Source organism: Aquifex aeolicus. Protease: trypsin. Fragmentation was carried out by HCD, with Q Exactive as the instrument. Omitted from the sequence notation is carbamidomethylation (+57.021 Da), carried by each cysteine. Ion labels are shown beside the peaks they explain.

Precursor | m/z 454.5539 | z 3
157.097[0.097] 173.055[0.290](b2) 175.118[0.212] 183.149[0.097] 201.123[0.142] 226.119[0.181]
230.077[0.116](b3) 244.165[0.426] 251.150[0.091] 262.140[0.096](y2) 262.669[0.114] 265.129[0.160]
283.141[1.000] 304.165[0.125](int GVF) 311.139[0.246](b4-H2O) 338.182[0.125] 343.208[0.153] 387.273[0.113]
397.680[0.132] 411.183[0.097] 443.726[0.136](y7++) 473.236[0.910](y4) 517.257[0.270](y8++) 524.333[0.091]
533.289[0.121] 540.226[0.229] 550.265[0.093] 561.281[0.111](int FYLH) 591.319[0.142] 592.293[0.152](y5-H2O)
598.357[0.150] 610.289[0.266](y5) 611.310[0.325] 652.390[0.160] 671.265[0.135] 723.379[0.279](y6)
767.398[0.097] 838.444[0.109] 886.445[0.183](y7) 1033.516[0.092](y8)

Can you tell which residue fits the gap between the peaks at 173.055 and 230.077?
Observed 57.022, residue mass 57.021, matched to glycine (G).

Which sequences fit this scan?
GDGVFYLHPNDK (confident)

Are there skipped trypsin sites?
Count: 0.